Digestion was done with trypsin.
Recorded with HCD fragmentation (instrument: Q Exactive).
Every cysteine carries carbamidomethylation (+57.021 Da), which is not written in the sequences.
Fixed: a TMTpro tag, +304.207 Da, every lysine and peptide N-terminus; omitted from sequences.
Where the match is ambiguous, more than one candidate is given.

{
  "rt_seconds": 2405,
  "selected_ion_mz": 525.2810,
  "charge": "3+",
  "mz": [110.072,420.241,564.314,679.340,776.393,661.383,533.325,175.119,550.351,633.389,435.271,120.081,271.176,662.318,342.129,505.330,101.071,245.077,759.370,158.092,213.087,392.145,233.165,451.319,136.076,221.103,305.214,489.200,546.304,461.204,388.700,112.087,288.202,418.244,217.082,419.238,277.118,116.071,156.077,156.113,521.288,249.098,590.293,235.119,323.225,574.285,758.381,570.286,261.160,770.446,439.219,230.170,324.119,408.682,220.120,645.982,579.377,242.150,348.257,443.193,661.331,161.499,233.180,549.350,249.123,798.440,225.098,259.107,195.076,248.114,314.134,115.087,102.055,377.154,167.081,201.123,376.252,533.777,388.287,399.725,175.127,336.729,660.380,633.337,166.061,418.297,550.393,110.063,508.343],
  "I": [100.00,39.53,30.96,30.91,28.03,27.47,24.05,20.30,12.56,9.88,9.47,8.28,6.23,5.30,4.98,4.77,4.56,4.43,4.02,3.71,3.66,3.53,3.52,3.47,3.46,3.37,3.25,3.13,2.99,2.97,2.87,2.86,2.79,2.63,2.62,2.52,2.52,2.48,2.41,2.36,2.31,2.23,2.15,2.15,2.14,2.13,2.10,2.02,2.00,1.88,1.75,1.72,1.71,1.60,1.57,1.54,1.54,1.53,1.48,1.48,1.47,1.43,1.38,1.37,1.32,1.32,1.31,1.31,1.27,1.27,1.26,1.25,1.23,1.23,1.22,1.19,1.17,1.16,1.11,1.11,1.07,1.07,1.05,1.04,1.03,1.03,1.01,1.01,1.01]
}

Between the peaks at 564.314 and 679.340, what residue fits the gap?
The observed gap, 115.026, agrees with the residue mass of asparagine (N) with deamidation, 115.027.

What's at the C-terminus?
Residue: arginine (R).

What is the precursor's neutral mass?
A neutral mass of 1572.821 Da follows from (m/z − 1.00728) × 3.

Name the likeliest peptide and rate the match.
DLQHPN(+0.98)EFIR
ID confidence: 99%

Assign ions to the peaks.
101.07: imm. Q; 102.06: imm. E; 110.07: imm. H; 112.09: imm. R-17; 120.08: imm. F; 158.09: y1-17; 175.12: y1; 213.09: internal PN(+0.98); 217.08: internal N(+0.98)E-28; 233.17: internal FI-28; 235.12: internal HP; 242.15: internal LQ; 245.08: internal N(+0.98)E; 249.12: internal EF-28; 259.11: internal EF-18; 261.16: internal FI; 271.18: y2-17; 277.12: internal EF; 288.20: y2; 305.21: whole tag; 324.12: internal PN(+0.98)E-18; 342.13: internal PN(+0.98)E; 388.70: y6(2+); 392.15: internal N(+0.98)EF; 399.73: b4(2+); 418.24: y3-17; 420.24: b1; 435.27: y3; 489.20: internal PN(+0.98)EF; 505.33: a2; 533.33: b2; 546.30: y4-18; 564.31: y4; 570.29: b7(2+); 633.39: a3; 661.33: y5-18; 661.38: b3; 662.32: y5-17; 679.34: y5; 758.38: y6-18; 759.37: y6-17; 770.45: a4; 776.39: y6; 798.44: b4